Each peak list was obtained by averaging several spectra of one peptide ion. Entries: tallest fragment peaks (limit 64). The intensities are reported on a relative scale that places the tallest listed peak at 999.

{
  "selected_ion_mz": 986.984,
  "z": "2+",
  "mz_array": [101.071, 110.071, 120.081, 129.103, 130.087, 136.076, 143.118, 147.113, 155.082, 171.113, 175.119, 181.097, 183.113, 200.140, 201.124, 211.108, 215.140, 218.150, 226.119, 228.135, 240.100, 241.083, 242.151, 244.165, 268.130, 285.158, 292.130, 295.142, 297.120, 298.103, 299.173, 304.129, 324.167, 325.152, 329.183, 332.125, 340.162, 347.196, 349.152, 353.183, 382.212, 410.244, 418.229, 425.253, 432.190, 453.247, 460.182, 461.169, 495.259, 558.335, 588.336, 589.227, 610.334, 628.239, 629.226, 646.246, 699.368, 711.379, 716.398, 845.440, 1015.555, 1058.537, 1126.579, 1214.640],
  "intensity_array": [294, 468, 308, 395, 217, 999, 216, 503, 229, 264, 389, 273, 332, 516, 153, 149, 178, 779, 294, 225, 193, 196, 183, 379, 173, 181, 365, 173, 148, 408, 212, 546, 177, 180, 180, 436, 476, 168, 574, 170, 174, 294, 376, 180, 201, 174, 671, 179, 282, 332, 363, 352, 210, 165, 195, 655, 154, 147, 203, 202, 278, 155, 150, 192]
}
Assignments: y1 147.113; y2 218.150; y3 347.196; y4 418.229; y6 588.336; y7 716.398; y8 845.440; y10 1015.555; y12 1214.640; b3 332.125; b4 460.182; b5 589.227; b6 646.246; y1-H2O 129.103; y1-NH3 130.087; y2-H2O 200.140; y2-NH3 201.124; y3-H2O 329.183; y7-NH3 699.368; y11-NH3 1126.579; b6-H2O 628.239; b6-NH3 629.226; a3 304.129; a4 432.190; int GL-CO 143.118; int GL 171.113; int GLA 242.151; int YQ 292.130; int QGL 299.173; int GYQ 349.152; Q immonium 101.071; Y immonium 136.076
Best match: Q[-17.0265]GYQEGLAQGLEQGLAEAK, 99%
PTMs: cyclisation to pyroglutamate on Q1 | Chemical formula: C85H133N23O31 | Protein's organism: Escherichia coli

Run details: Biological source: Escherichia coli. Fragmentation: HCD.